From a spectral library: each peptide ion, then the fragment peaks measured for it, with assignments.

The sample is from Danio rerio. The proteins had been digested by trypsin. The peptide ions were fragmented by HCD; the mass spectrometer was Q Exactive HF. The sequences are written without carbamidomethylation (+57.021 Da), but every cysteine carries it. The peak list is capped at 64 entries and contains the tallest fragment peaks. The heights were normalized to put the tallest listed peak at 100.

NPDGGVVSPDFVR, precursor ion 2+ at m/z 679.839
185.163|2
195.077|3 = b2-NH3
212.049|12
212.103|3 = b2
216.488|19
243.458|1
253.431|2
280.026|2
289.161|2
303.989|6
310.103|2 = b3-NH3
330.129|4
348.138|100
407.070|2
421.255|3 = y3
424.146|4 = b5-NH3
426.199|2 = internal PDGGV
480.233|2
495.227|2
523.216|3 = b6-NH3
540.249|2
550.428|2
633.336|5 = y5
662.813|3
671.320|2 = parent-NH3++
720.366|13 = y6
819.434|14 = y7
918.507|3 = y8
950.001|2
958.469|2
975.523|2 = y9
1032.553|11 = y10
1147.573|3 = y11
Est. probability: 0.99

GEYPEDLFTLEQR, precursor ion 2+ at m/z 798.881
147.112|15
159.092|11
171.077|17
175.119|15 = y1
182.045|50
187.071|17 = b2
216.599|100
219.115|9
223.108|32
227.103|19
240.099|13
243.134|23
246.042|8
247.112|12
249.090|10
251.104|35
262.140|11
263.070|42
303.178|17 = y2
303.970|15
304.010|14
342.129|24 = internal PED
346.105|11
355.069|12
357.175|11
364.117|10
364.186|13
409.211|10
412.095|8
432.219|13 = y3
455.212|14 = internal PEDL
484.165|9
522.287|12
615.311|10 = y10-H2O++
624.316|53 = y10++
629.363|10
646.349|31 = y5
669.363|16
705.848|20 = y11++
706.352|23 = y11++ 13C
793.419|49 = y6
806.412|13
906.496|26 = y7
921.454|16
925.540|12
926.531|18
989.527|19
990.532|40
1006.532|30
1017.967|12
1021.531|39 = y8
1036.475|31
1067.997|13
1103.579|10
1119.604|15
1149.556|25
1150.570|26 = y9
1220.665|12
1247.631|62 = y10
1249.624|17
1262.624|21
1351.695|15
1358.197|9
1390.692|10
Est. probability: 0.99

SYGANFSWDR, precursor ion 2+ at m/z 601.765
156.990|7
175.118|25 = y1
178.085|8
186.112|25
216.909|10
216.930|83
223.107|100 = a2
247.109|8
251.101|17 = b2
288.200|7
290.145|8 = y2
303.996|18
308.123|23 = b3
476.224|9 = y3
563.256|31 = y4
613.365|11
710.333|15 = y5
824.364|29 = y6
895.411|12 = y7
952.426|85 = y8
Est. probability: 0.99

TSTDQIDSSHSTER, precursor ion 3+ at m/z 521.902
143.082|35
148.113|10
161.092|85 = a2
171.077|24 = b2-H2O
175.119|17 = y1
189.088|50 = b2
197.101|14
200.472|12
216.274|15
216.327|23
217.082|19 = internal TD
217.325|100
217.351|45
229.408|14
244.095|26
300.063|23
301.060|23
303.980|43
402.187|19 = y7++
418.039|21
459.701|53 = y8++
476.210|30
492.238|39 = y4
516.240|51 = y9++
571.263|37 = y10-H2O++
571.758|80 = y10-NH3++
629.299|19 = y5
637.787|37 = y11++
688.305|44 = y12++
716.331|22 = y6
731.823|18 = y13++
803.369|35 = y7
918.384|71 = y8
1031.471|18 = y9
Est. probability: 0.99

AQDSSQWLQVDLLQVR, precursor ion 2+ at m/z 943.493
141.076|3
159.092|3 = W immonium
166.050|3
175.119|16 = y1
183.077|9 = b2-NH3
200.103|22 = b2
203.067|4 = internal DS
244.093|5 = internal QD
272.087|4
274.188|16 = y2
298.105|5 = b3-NH3
303.970|8
304.014|5
315.130|17 = b3
385.136|4 = b4-NH3
400.145|5
402.160|9 = b4
402.246|31 = y3
418.156|7 = internal QDSS
436.148|3
453.169|3
471.185|7 = b5-H2O
489.200|10
506.220|5
515.330|21 = y4
564.203|3
582.217|4
599.240|7 = b6-H2O
600.230|5 = b6-NH3
602.293|4
604.232|8
617.254|12 = b6
628.415|29 = y5
689.886|3
715.269|4
717.324|5
743.442|61 = y6
758.313|3
768.300|3
775.340|4 = a7
785.320|7 = b7-H2O
803.332|15 = b7
842.510|55 = y7
898.405|4 = b8-H2O
899.397|5 = b8-NH3
916.424|11 = b8
934.476|3
934.978|7 = parent-NH3++
952.561|5 = y8-H2O
953.551|9 = y8-NH3
970.569|96 = y8
1044.478|5 = b9
1066.847|3
1083.653|100 = y9
1143.544|6 = b10
1258.557|3
1269.732|74 = y10
1380.766|7 = y11-NH3
1397.790|24 = y11
1467.778|4
1484.826|18 = y12
1485.812|11
1571.848|11 = y13
1686.892|15 = y14
Est. probability: 0.99